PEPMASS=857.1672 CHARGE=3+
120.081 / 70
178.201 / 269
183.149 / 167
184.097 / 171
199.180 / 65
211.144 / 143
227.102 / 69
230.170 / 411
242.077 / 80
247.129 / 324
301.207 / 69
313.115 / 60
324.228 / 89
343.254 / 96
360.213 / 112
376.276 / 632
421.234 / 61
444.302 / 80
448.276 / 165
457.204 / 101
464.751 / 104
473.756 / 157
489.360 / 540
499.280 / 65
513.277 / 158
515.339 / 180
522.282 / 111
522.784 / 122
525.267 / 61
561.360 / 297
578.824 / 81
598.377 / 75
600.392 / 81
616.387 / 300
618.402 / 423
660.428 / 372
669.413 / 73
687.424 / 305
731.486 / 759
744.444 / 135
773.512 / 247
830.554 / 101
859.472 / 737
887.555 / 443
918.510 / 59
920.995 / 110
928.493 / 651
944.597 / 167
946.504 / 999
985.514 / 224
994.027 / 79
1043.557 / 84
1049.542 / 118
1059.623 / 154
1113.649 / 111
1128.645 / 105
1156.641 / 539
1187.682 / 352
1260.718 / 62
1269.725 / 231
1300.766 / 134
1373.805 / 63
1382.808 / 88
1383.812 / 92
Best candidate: (tmt)-LTATAGDSPLLIGADNVLELK(tmt) (firm)
Modified residues: a TMT 6/10/11-plex tag on the N-terminus and a TMT 6/10/11-plex tag on K21
Molecular formula: C109[13C]8H199N25[15N]2O36
Error: +0.7 ppm
Bond coverage: 19 of 20
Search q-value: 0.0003
Residues whose order the peaks leave open: G13-A14
Fragment annotation: 376.276 y1+ | 489.360 y2+ | 618.402 y3+ | 731.486 y4+ | 830.554 y5+ | 944.597 y6+ | 1059.623 y7+ | 1187.682 y9+ | 1300.766 y10+ | 343.254 b1+ | 444.302 b2+ | 515.339 b3+ | 616.387 b4+ | 687.424 b5+ | 744.444 b6+ | 859.472 b7+ | 946.504 b8+ | 1043.557 b9+ | 1156.641 b10+ | 1269.725 b11+ | 1382.808 b12+ | 600.392 y3-H2O+ | 598.377 b4-H2O+ | 669.413 b5-H2O+ | 928.493 b8-H2O+ | 918.510 a8+ | 1128.645 a10+ | 183.149 internal PL-CO | 211.144 internal PL | 324.228 internal PLL | 230.170 tag ion | 1383.812 b12+ iso1

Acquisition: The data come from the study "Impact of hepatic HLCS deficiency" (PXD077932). The sample is from Mus musculus. Sample conditions: run type: fraction series; material: liver; genotype: Hlcs floxed; time: 24 h fasted; tmt mix: eGFP-injected control and iCre-injected Hlcs liver knockout; fraction: 8. Peptides were generated by digestion with trypsin. Recorded with HCD fragmentation (instrument: Orbitrap Fusion Lumos).